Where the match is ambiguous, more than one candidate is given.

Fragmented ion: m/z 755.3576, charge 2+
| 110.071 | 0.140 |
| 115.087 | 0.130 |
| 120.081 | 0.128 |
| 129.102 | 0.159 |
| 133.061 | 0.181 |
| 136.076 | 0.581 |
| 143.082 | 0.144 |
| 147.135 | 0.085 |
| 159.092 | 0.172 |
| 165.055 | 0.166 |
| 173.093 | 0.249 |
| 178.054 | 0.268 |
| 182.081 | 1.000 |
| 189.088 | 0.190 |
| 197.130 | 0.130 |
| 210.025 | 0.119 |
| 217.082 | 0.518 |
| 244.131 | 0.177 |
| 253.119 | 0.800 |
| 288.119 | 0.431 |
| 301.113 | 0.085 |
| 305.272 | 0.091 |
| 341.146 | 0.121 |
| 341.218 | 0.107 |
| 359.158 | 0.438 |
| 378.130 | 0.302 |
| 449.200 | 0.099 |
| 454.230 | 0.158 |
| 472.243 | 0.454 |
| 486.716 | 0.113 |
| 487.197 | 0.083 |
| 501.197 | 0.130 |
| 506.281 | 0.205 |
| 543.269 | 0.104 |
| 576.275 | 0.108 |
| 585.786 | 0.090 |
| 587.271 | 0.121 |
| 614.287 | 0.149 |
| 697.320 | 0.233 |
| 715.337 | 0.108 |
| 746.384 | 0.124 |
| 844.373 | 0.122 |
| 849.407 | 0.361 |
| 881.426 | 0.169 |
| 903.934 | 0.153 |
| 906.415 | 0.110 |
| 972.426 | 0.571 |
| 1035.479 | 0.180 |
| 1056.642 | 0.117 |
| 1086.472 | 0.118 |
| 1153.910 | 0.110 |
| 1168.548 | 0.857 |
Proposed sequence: SEAALDQEQITAAY
Probability correct: 0.99
Monoisotopic mass: 1508.6995 Da
Mass error: +0.8 ppm
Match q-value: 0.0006
Source protein: Protein PRRC2C (PRRC2C, Q9Y520)
Position in protein: 834-847
Assigned peaks: y1+ at 182.081, b11-H2O+ at 1168.548, y2+ at 253.119, Imm-Y at 136.076, b9+ at 972.426, b2+ at 217.082, b5+ at 472.243, b4+ at 359.158, b3+ at 288.119, internal TA at 173.093, b7-H2O+ at 697.320, a2+ at 189.088, internal TAA at 244.131, b5-H2O+ at 454.230, internal AA at 143.082, internal DQEQ at 501.197, internal AA-CO at 115.087, b8+ at 844.373, b6+ at 587.271, b4-H2O+ at 341.146, y8-NH3+ at 906.415, b7+ at 715.337

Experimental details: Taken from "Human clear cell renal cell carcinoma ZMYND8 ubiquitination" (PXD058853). Species sampled: Homo sapiens. Conditions of this sample: strain: HEK293T; material: cell lysate immunoprecipitate; genotype: overexpression of tagged ZMYND8, ubiquitin and SPOP. The digest was prepared with trypsin. Run on LTQ Orbitrap Elite. Charge deconvolution was applied to those fragments whose charge was readable.